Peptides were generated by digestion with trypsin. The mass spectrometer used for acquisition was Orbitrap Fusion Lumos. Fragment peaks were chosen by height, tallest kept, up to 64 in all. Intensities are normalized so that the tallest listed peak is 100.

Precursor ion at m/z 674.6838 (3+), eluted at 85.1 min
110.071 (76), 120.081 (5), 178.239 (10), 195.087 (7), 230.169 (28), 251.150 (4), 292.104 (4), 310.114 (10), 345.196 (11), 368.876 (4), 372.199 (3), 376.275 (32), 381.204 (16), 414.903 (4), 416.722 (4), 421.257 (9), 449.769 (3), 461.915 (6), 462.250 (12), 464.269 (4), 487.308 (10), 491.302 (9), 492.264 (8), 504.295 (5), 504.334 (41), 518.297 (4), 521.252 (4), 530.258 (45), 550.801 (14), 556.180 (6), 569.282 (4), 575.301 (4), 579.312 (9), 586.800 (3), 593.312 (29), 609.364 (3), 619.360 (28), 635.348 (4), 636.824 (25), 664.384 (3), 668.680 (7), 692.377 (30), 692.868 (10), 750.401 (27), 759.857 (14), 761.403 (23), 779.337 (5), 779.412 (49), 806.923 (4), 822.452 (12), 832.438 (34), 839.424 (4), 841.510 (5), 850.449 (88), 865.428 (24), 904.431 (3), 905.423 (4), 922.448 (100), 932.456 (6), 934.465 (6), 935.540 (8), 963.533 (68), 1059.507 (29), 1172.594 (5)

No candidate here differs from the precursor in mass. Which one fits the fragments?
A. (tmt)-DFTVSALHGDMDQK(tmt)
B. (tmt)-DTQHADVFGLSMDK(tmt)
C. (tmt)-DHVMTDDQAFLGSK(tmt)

A = (tmt)-DFTVSALHGDMDQK(tmt). Match counts for b and y ions: 22 for A, 5 for B and 3 for C.

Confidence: firm
Explained peaks:
y1 376.275
y2 504.334
y3 619.360
y4 750.401
y5 865.428
y6 922.448
y7 1059.507
y7^2+ 530.258
y8 1172.594
y8^2+ 586.800
y13^2+ 839.424
b1 345.196
b2 492.264
b3 593.312
b4 692.377
b5 779.412
b6 850.449
b7 963.533
b8^2+ 550.801
b9^2+ 579.312
b10^2+ 636.824
b12^2+ 759.857
y2-17 487.308
y6-18 904.431
y6-17 905.423
y7-18^2+ 521.252
b3-18 575.301
b5-18 761.403
b6-18 832.438
a2 464.269
a4 664.384
a6 822.452
a7 935.540
parent-18^3+ 668.680
internal HG 195.087
internal LH 251.150
internal HGD 310.114
immonium H 110.071
immonium F 120.081
whole tag 230.169